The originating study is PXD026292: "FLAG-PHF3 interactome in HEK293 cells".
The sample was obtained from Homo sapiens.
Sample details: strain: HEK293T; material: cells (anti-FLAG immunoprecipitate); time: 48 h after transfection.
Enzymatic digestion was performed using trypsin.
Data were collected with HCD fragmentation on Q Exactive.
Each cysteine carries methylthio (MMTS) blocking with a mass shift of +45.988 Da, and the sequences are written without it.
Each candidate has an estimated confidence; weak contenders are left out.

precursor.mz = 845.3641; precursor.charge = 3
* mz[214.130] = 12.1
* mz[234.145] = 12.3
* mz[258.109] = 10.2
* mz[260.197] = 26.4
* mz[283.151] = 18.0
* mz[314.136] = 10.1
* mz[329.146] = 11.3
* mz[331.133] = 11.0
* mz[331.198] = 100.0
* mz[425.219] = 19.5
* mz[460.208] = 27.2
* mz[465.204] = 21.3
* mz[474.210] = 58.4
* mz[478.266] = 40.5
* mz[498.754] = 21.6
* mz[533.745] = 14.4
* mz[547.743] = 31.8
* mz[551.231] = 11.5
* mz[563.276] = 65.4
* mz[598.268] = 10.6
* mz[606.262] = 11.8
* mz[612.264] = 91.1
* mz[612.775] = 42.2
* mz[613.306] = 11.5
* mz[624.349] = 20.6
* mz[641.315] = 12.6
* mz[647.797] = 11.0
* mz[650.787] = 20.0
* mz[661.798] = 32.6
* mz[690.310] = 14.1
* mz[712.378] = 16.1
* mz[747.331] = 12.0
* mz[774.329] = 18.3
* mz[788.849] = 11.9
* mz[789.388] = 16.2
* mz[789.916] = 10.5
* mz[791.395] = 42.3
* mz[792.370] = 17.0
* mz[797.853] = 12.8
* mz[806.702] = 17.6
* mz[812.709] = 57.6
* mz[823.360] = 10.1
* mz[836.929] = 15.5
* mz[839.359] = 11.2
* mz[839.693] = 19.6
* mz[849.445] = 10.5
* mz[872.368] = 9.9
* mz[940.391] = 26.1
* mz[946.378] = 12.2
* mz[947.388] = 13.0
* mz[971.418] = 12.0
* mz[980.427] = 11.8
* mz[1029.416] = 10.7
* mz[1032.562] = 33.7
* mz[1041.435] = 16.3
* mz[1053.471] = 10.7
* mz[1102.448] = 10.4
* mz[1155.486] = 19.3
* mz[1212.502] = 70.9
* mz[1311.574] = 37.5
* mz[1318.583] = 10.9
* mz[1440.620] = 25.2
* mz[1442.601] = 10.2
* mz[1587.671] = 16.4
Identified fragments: 234.145 = y2; 331.198 = y3; 478.266 = y4; 791.395 = y7; 940.391 = y8; 1041.435 = y9; 1155.486 = y10; 1212.502 = y11; 1311.574 = y12; 1440.620 = y13; 1587.671 = y14; 774.329 = y21³⁺; 214.130 = b2; 551.231 = b5; 474.210 = b9²⁺; 547.743 = b10²⁺; 612.264 = b11²⁺; 661.798 = b12²⁺; 690.310 = b13²⁺; 747.331 = b14²⁺; 797.853 = b15²⁺; 1102.448 = b20²⁺; 283.151 = b3-H3PO4; 712.378 = b8-H3PO4; 425.219 = b9-H3PO4²⁺; 465.204 = b9-H2O²⁺; 498.754 = b10-H3PO4²⁺; 563.276 = b11-H3PO4²⁺; 641.315 = b13-H3PO4²⁺; 788.849 = b15-H2O²⁺; 823.360 = b16-H3PO4²⁺; 1053.471 = b20-H3PO4²⁺; 812.709 = precursor-H3PO4³⁺; 839.359 = precursor-H2O³⁺; 839.693 = precursor-NH3³⁺; 314.136 = internal PSE
Top candidate: RGS[Phospho]AVATSHFEVGNTCPSEFPSK, probability 0.85 / RGSAVATS[Phospho]HFEVGNTCPSEFPSK, probability 0.10
Localization is not certain.
Mods: phosphorylation on S3
Elemental formula: C104H161N30O38PS2
Theoretical neutral mass: 2533.0767 Da
Error: -2.5 ppm
Matched intensity: 70%
Bond coverage: 13 of 22
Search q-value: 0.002
Source protein: PHD finger protein 3 (PHF3, Q92576)
Protein positions: 1756-1778
Residues whose order the peaks leave open: R1-G2, S3-V5, A6-H9, P17-E19, S22-K23